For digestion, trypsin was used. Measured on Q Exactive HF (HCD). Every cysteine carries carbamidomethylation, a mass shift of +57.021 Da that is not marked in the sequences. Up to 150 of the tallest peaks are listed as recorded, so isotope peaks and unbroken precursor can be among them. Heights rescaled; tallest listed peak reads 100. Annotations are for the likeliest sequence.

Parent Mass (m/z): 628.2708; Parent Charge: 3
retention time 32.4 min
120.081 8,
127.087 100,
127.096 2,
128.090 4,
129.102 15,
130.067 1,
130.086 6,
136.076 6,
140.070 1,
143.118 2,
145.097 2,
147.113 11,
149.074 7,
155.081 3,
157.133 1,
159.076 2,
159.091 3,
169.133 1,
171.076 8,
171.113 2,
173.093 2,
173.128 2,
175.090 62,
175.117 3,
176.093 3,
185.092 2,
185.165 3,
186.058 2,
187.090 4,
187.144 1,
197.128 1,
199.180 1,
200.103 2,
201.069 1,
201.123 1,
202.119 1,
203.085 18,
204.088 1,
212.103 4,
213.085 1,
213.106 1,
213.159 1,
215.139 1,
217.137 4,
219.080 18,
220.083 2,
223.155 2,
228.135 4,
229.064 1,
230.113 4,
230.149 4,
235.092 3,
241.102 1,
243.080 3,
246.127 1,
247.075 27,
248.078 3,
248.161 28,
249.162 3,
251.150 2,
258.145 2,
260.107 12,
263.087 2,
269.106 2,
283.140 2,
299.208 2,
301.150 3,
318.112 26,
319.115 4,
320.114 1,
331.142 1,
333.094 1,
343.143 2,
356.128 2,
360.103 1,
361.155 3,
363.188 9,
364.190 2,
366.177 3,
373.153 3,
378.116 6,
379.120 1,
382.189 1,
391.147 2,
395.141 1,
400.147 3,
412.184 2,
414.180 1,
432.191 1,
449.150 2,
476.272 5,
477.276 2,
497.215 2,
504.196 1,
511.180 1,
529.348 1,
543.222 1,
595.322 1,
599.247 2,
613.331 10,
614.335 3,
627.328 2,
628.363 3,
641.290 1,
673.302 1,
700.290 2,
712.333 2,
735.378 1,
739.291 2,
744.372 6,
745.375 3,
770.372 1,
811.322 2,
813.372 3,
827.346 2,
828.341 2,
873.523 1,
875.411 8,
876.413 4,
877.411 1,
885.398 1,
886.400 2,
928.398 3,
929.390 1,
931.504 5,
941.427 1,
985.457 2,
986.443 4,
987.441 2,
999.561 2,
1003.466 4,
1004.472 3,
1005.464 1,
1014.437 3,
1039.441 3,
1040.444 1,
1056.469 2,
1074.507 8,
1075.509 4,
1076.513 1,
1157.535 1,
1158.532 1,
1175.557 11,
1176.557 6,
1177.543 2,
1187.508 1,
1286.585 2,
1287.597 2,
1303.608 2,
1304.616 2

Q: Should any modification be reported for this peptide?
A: No, none to report.

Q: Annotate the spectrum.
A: 175.090 a2, 248.161 y2, 318.112 b3, 203.085 b2, 129.102 y1-H2O, 147.113 y1, 1175.557 y10, 613.331 y5, 363.188 y3, 1074.507 y9, 875.411 y7, 744.372 y6, 378.116 internal-MDM, 130.086 y1-NH3, 1176.557 y10 M+1, 476.272 y4, 1075.509 y9 M+1, 1003.466 y8, 986.443 y8-NH3, 319.115 b3 M+1, 230.149 y2-H2O, 876.413 y7 M+1, 176.093 a2 M+1, 366.177 internal-HID, 249.162 y2 M+1, 301.150 internal-QTA, 400.147 internal-MMH, 361.155 internal-MQT, 614.335 y5 M+1, 745.375 y6 M+1, 1004.472 y8 M+1, 1286.585 y11-NH3, 173.093 y3-H2O^2, 391.147 internal-MMQ, 449.150 b4, 987.441 y8-NH3 M+1, 283.140 internal-QTA-H2O, 1303.608 y11, 497.215 internal-MHID, 343.143 internal-MQT-H2O, 985.457 y8-H2O, 364.190 y3 M+1, 1304.616 y11 M+1, 477.276 y4 M+1, 1287.597 y11-NH3 M+1, 1076.513 y9 M+2, 432.191 internal-MQTA, 331.142 internal-AQM, 1158.532 y10-NH3, 204.088 b2 M+1, 595.322 y5-H2O, 877.411 y7 M+2, 379.120 internal-MDM M+1, 382.189 internal-MHI, 1157.535 y10-H2O

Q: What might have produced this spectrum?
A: AMDMMQTAQMMHIDTK (almost certain, 99%)

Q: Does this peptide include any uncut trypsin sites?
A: None present.

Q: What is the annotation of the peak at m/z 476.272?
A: Assignment for m/z 476.272: y4, i.e. the last 4 residues (IDTK), charge 1+.

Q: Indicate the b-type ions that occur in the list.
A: b2, b3 and b4.